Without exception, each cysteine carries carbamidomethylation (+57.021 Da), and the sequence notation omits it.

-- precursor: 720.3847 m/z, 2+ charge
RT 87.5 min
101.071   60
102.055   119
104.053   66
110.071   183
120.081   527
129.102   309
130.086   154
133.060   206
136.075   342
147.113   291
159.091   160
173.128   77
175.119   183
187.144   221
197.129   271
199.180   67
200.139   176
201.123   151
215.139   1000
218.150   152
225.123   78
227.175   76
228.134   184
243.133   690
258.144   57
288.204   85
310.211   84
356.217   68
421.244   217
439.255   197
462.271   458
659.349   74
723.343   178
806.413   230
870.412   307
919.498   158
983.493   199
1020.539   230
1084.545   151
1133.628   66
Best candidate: ELLTLFNM(ox)PFAK (high)
Modified residues: oxidation on M8
Formula: C68H106N14O18S
Precursor error: +1.3 ppm
Explained intensity: 70%
Cleavages seen: 8 of 11
Order not shown by the fragments: E1-L2, N7-M8, P9-F10
Annotation: a1 at 102.055, imm M at 104.053, imm F at 120.081, y1-H2O at 129.102, y1-NH3 at 130.086, y1 at 147.113, internal LL-CO at 199.180, y2-H2O at 200.139, y2-NH3 at 201.123, a2 at 215.139, y2 at 218.150, b2-H2O at 225.123, internal LL at 227.175, b2 at 243.133, b3 at 356.217, b4-H2O at 439.255, y4 at 462.271, y6-CH4SO at 659.349, y6 at 723.343, y7-CH4SO at 806.413, y7 at 870.412, y8-CH4SO at 919.498, y8 at 983.493, y9 at 1084.545, y10-CH4SO at 1133.628

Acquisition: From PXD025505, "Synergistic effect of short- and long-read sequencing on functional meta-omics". Conditions of this sample: organism: human gut metagenome; material: feces; clinical group: healthy; extract: protein fraction from sequential DNA/RNA/protein extraction, in-gel tryptic digest. Proteolytic enzyme: trypsin. Acquisition was done on Q Exactive HF.